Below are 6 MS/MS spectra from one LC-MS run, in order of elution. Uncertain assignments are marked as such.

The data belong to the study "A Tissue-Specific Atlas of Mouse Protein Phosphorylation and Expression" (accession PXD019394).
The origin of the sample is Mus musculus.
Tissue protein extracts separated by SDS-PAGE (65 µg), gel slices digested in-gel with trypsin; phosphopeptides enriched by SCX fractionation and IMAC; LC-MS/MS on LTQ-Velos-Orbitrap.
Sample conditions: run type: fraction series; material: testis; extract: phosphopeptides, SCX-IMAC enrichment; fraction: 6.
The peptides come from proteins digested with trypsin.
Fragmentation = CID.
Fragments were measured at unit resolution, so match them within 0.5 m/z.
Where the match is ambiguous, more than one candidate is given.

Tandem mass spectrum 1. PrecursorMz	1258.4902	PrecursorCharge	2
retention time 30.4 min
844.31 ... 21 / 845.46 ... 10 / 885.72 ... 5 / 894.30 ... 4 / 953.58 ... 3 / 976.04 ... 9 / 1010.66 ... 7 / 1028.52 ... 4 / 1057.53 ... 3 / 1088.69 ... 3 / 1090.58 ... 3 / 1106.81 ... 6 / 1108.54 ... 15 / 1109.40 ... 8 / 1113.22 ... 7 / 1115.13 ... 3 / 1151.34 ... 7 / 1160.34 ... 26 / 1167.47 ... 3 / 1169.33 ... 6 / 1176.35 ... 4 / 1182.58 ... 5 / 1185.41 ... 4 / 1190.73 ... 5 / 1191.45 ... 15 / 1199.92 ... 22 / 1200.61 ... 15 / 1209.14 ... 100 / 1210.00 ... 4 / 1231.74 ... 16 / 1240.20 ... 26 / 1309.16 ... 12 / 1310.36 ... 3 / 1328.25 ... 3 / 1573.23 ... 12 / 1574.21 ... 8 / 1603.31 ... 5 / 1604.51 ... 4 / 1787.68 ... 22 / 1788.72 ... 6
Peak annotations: 844.31 -> y9 | 1108.54 -> y11 | 1787.68 -> y17 | 976.04 -> y18²⁺ | 1169.33 -> b11 | 1240.20 -> b12 | 1057.53 -> y21-H3PO4²⁺ | 1115.13 -> y22-H3PO4²⁺ | 1151.34 -> b11-H2O | 1573.23 -> b15-H3PO4 | 1209.14 -> precursor-H3PO4²⁺ | 845.46 -> y9 M+1 | 1109.40 -> y11 M+1 | 1574.21 -> b15-H3PO4 M+1 | 1788.72 -> y17 M+1
Putative peptide: STDSSSYPSPC(+57.02)AS(+79.97)PS(+79.97)PPSSGKGSK with an M+1 precursor
Confidence: more likely than not
Could also be: STDSSSYPS(+79.97)PC(+57.02)ASPS(+79.97)PPSSGKGSK with an M+1 precursor, less likely; STDSSSYPSPC(+57.02)AS(+79.97)PSPPSS(+79.97)GKGSK with an M+1 precursor, less likely; STDSSSYPSPC(+57.02)AS(+79.97)PSPPS(+79.97)SGKGSK with an M+1 precursor, less likely
Too few site-determining ions to place the modification firmly.
From protein: 3'-5' RNA helicase YTHDC2 (Ythdc2, B2RR83)
Measured neutral mass: 2514.966 Da (M+1 peak)

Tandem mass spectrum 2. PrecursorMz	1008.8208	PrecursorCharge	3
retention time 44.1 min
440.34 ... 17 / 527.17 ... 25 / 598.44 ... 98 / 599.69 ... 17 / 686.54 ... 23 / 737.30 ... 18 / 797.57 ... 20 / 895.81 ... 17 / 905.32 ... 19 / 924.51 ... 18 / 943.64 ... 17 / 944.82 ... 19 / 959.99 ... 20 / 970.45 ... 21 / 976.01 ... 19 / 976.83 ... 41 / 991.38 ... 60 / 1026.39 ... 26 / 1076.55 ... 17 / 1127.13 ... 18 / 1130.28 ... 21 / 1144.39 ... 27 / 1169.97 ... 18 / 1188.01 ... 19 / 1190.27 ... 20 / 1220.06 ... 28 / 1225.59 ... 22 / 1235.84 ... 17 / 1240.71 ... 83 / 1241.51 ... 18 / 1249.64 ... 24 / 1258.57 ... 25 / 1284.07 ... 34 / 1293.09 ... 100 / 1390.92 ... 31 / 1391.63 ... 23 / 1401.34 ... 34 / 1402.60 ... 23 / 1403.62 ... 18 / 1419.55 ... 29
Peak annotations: 440.34 -> y4 | 527.17 -> y5 | 598.44 -> y6 | 1401.34 -> y15 | 1144.39 -> y25²⁺ | 737.30 -> b8 | 905.32 -> b10 | 1127.13 -> b25²⁺ | 1249.64 -> b28²⁺ | 1293.09 -> b29²⁺ | 1390.92 -> b31²⁺ | 924.51 -> b20-H2O²⁺ | 959.99 -> b21-H2O²⁺ | 1240.71 -> b28-H2O²⁺ | 1284.07 -> b29-H2O²⁺
Putative peptide: TSSASTSDPAGPSYAAATLQ(+0.98)ASSAASSASPVPK
Confidence: about even
Could also be: TSSASTSDPAGPSYAAATLQASSAASSASPVPK with an M+1 precursor, less likely
The 1 Da shift has two readings: isotope or deamidation.
Measured neutral mass: 3023.441 Da

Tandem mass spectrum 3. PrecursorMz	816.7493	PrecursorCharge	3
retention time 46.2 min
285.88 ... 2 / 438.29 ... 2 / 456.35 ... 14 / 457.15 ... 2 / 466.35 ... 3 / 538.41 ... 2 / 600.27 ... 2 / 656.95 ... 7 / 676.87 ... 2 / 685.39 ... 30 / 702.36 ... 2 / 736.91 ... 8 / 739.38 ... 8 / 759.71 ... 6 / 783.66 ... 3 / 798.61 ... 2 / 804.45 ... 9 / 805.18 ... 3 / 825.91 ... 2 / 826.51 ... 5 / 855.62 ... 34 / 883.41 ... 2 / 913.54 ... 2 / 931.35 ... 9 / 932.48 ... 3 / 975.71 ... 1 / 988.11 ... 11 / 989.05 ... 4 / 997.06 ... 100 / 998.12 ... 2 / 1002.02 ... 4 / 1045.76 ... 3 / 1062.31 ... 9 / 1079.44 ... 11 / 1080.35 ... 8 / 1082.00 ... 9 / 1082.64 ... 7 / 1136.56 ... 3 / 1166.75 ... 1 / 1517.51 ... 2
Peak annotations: 931.35 -> y10 | 466.35 -> y10²⁺ | 656.95 -> y14²⁺ | 685.39 -> y15²⁺ | 783.66 -> y17²⁺ | 855.62 -> y19²⁺ | 997.06 -> y22²⁺ | 1082.00 -> y24²⁺ | 456.35 -> b5 | 739.38 -> b8 | 826.51 -> b9 | 883.41 -> b10 | 1079.44 -> b12 | 1136.56 -> b13 | 702.36 -> b16²⁺ | 759.71 -> b17²⁺ | 913.54 -> y10-H2O | 988.11 -> y22-H2O²⁺ | 438.29 -> b5-H2O | 932.48 -> y10 M+1 | 1080.35 -> b12 M+1
Putative peptide: GEVGLP(+15.99)GLSGPVGPP(+15.99)GNP(+15.99)GTNGLTGAK
Confidence: less likely
Could also be: GEVGLP(+15.99)GLSGPVGP(+15.99)PGNP(+15.99)GTNGLTGAK, less likely
Too few site-determining ions to place the modification firmly.
Measured neutral mass: 2447.226 Da

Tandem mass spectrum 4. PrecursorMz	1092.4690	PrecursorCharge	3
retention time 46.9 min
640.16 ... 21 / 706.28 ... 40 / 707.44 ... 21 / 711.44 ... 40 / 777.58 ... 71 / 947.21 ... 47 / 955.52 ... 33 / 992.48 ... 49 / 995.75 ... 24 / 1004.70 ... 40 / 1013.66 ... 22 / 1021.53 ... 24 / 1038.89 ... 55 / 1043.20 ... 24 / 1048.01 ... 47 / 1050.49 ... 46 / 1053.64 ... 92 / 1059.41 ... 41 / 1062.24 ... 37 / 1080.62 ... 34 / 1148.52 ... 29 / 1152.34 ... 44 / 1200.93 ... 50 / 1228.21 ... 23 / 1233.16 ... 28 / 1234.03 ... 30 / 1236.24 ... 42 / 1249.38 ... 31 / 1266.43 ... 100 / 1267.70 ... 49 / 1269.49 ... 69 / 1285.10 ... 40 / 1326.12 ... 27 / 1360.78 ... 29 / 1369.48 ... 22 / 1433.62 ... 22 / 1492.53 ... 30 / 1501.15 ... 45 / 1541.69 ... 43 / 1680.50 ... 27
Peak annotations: 706.28 -> y6 | 777.58 -> y7 | 992.48 -> y9 | 1152.34 -> y10 | 1266.43 -> y11 | 1234.03 -> y22²⁺ | 1269.49 -> y23²⁺ | 1326.12 -> y24²⁺ | 1369.48 -> y25²⁺ | 1680.50 -> b16 | 1062.24 -> b20²⁺ | 1360.78 -> y25-H2O²⁺ | 640.16 -> b7-H3PO4 | 711.44 -> b8-H3PO4 | 1013.66 -> b20-H3PO4²⁺ | 1053.64 -> b20-H2O²⁺ | 1200.93 -> b23-H3PO4²⁺ | 1059.41 -> precursor-H3PO4³⁺ | 707.44 -> y6 M+1
Putative peptide: AGS(+79.97)LESLATAHSC(+57.02)SLDN(+0.98)TLNC(+57.02)SQASESEVR
Confidence: about even
Could also be: AGS(+79.97)LESLATAHSC(+57.02)SLDNTLN(+0.98)C(+57.02)SQASESEVR, less likely; AGS(+79.97)LESLATAHSC(+57.02)SLDNTLNC(+57.02)SQASESEVR with an M+1 precursor, less likely
The 1 Da shift has two readings: isotope or deamidation.
From protein: RIMS-binding protein 3 (Rimbp3, Q3V0F0)
Measured neutral mass: 3274.385 Da

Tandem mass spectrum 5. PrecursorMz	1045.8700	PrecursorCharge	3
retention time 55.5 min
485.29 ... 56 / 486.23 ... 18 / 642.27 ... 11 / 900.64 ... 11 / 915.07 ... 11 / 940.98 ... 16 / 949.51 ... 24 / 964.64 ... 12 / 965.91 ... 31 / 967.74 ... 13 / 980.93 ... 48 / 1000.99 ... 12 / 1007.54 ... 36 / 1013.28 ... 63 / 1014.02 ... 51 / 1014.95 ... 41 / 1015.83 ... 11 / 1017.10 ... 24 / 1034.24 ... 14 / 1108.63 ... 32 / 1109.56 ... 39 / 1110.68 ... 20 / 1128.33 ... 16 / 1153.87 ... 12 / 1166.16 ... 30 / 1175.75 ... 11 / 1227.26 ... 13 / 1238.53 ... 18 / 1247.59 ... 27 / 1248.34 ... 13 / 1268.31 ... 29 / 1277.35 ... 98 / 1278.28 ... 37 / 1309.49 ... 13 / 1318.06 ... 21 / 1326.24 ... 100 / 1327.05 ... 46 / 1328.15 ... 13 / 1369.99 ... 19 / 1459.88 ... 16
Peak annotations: 485.29 -> y5 | 1108.63 -> y12 | 949.51 -> b17²⁺ | 1014.02 -> b18²⁺ | 1247.59 -> b23²⁺ | 900.64 -> b17-H3PO4²⁺ | 1238.53 -> b23-H2O²⁺ | 1227.26 -> b24-H3PO4²⁺ | 1013.28 -> precursor-H3PO4³⁺ | 486.23 -> y5 M+1
Putative peptide: WQRPAS(+79.97)PPPFLPATAEAEPAEGLGVPGLAK with an M+1 precursor
Confidence: about even
Could also be: WQRPASPPPFLPAT(+79.97)AEAEPAEGLGVPGLAK with an M+1 precursor, less likely
Too few site-determining ions to place the modification firmly.
Measured neutral mass: 3134.588 Da (M+1 peak)

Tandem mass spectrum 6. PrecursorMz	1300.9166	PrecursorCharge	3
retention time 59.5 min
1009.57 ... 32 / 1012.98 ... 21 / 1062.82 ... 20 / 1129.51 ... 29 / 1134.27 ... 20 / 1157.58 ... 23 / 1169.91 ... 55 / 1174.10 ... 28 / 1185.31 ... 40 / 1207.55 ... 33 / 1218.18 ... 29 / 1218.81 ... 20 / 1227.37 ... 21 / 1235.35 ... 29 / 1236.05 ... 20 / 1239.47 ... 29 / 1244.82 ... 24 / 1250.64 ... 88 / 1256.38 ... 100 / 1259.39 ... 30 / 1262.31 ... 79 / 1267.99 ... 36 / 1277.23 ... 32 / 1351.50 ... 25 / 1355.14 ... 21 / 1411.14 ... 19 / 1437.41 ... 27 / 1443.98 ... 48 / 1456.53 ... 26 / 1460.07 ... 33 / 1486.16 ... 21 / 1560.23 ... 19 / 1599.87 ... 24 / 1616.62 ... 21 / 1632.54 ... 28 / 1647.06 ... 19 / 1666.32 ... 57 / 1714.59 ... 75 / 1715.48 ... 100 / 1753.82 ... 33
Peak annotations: 1666.32 -> y28²⁺ | 1714.59 -> y29²⁺ | 1239.47 -> y32³⁺ | 1009.57 -> b19²⁺ | 1174.10 -> b22²⁺ | 1753.82 -> b31²⁺ | 1169.91 -> b31³⁺ | 1256.38 -> b33³⁺ | 1267.99 -> precursor-H3PO4³⁺
Putative peptide: LASSLPQTLKEESTSAENMSLETLRNS(+79.97)S(+79.97)PEDLFD with an M+1 precursor
Confidence: less likely
Could also be: LASSLPQTLKEESTSAENMS(+79.97)LETLRNSS(+79.97)PEDLFD with an M+1 precursor, less likely; LASSLPQTLKEESTSAENMSLET(+79.97)LRNSS(+79.97)PEDLFD with an M+1 precursor, less likely
Too few site-determining ions to place the modification firmly.
Measured neutral mass: 3899.728 Da (M+1 peak)